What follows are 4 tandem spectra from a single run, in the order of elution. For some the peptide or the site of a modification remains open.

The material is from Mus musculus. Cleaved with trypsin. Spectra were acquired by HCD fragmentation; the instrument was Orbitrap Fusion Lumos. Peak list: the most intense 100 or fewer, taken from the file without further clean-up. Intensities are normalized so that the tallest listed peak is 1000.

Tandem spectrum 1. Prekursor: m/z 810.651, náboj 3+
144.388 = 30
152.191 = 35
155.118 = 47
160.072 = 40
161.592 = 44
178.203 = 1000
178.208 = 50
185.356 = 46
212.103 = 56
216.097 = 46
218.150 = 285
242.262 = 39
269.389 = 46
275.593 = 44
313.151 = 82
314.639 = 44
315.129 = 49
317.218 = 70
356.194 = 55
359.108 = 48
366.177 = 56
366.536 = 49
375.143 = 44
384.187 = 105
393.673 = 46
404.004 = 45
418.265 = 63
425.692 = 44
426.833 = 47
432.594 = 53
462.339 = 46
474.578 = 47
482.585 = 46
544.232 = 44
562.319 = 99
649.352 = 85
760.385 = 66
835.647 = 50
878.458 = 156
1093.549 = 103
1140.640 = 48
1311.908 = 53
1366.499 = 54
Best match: unknown

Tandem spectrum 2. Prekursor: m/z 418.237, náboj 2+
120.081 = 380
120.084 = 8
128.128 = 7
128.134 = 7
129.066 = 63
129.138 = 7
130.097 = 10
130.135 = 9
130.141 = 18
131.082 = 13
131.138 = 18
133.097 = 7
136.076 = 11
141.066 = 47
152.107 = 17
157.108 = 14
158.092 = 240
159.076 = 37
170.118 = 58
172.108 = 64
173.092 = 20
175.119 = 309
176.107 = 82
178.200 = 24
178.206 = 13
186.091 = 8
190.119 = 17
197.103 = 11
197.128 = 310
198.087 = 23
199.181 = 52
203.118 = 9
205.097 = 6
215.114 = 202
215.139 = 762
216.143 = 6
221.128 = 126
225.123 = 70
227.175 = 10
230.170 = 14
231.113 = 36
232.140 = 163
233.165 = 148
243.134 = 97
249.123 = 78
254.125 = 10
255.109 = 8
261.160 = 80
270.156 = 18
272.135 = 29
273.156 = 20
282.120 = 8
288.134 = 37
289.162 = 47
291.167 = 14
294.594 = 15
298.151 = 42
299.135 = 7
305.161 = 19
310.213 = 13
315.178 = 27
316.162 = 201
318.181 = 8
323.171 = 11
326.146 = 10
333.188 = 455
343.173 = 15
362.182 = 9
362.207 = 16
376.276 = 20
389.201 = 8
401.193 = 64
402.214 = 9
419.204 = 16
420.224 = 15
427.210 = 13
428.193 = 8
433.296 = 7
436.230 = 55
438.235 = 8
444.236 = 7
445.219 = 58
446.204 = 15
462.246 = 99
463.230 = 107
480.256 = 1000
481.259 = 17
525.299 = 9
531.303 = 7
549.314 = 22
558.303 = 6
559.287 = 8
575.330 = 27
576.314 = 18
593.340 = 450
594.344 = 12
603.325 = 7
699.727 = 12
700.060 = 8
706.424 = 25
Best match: no peptide assigned

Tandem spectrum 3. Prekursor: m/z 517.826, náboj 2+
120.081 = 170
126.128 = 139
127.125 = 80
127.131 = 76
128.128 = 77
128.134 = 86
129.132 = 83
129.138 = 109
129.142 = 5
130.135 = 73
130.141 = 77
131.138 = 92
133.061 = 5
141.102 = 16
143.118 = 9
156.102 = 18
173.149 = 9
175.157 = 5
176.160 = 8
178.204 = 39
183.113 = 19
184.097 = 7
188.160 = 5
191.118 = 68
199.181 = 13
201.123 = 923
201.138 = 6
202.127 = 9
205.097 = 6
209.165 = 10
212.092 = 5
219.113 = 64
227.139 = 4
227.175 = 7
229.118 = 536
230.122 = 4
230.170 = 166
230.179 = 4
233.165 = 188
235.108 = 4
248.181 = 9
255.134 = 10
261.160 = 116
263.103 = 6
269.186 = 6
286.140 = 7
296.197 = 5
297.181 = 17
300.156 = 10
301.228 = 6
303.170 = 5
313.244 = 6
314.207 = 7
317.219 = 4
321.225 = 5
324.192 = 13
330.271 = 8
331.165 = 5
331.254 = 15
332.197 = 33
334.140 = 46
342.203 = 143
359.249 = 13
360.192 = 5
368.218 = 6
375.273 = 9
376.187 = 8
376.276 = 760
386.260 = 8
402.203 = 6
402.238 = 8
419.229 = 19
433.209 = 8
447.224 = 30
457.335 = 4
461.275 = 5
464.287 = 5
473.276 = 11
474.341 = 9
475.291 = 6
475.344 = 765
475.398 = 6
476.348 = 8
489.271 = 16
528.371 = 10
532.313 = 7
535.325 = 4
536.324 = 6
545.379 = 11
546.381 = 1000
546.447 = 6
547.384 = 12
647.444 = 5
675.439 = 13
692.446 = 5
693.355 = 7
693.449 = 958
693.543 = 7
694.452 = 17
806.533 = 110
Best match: [Acetyl]-LLSFGVK[TMT6plex]
Chance of being right: 25%
Peak annotations: 376.276 y1, 475.344 y2, 156.102 b1, 269.186 b2, 359.249 y1-NH3, 457.335 y2-H2O, 120.081 imm(F), 230.170 whole tag, 126.128 reporter ion, 127.125 reporter ion, 127.131 reporter ion, 128.128 reporter ion, 128.134 reporter ion, 129.132 reporter ion, 129.138 reporter ion, 129.142 reporter ion, 130.135 reporter ion, 130.141 reporter ion, 131.138 reporter ion, 476.348 y2+i

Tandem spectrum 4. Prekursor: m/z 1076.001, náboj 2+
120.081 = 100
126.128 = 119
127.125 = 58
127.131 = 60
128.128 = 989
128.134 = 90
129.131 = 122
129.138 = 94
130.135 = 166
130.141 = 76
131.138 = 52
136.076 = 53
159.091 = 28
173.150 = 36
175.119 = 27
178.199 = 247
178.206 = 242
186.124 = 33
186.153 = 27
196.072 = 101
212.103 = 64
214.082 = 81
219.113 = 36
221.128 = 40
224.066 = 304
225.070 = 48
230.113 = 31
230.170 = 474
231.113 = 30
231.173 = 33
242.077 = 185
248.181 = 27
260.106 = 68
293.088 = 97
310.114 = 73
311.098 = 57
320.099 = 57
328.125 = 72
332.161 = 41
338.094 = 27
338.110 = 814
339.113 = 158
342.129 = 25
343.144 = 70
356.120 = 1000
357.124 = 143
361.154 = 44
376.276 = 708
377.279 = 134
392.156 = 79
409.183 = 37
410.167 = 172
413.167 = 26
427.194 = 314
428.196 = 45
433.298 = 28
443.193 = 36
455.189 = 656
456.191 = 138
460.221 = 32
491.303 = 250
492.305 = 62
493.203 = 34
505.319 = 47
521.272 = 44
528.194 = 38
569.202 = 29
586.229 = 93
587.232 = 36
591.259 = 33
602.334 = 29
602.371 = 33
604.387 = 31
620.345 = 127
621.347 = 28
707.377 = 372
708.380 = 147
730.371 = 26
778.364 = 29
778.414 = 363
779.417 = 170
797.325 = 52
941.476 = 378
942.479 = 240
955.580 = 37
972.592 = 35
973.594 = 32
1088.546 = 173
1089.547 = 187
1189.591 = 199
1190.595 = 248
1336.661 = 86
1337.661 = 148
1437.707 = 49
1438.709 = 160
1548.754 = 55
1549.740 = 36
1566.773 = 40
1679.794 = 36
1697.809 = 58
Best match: no peptide assigned